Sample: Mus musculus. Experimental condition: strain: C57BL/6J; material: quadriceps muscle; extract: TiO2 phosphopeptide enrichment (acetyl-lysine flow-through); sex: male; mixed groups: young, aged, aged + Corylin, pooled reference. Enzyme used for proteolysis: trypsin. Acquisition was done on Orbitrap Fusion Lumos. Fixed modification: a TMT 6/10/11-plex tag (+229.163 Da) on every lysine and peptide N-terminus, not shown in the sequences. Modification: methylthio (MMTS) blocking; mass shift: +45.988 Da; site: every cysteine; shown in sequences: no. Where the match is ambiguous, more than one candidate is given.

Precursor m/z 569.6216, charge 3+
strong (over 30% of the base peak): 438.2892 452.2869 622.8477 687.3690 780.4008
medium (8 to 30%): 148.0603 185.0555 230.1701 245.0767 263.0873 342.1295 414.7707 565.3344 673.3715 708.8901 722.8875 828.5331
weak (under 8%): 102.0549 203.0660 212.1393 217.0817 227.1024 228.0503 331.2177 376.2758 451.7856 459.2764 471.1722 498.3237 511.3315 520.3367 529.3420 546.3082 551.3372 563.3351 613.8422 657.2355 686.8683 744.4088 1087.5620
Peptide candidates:
* TQSKPEDEADE, 99%
PTMs: only the fixed ones
Molecular formula: C65[13C]8H117N15[15N]2O29
Theoretical neutral mass: 1705.8412 Da
Precursor mass error: +1.0 ppm
Explained intensity: 70%
Backbone bonds with an ion: 9 of 10
Protein's organism: Mus musculus
Termini: one end was not made by the enzyme
Interpreted peaks: 452.2869 is b4++, 687.3690 is b8++, 622.8477 is b7++, 780.4008 is b10++, 148.0603 is y1+, 722.8875 is b9++, 263.0873 is y2+, 230.1701 is intact tag, 565.3344 is b6++, 245.0767 is y2-H2O+, 342.1295 is internal PED, 102.0549 is immonium E, 471.1722 is internal PEDE, 657.2355 is internal PEDEAD, 331.2177 is b1+, 227.1024 is internal PE, 546.3082 is b3+, 459.2764 is b2+, 613.8422 is b7-H2O++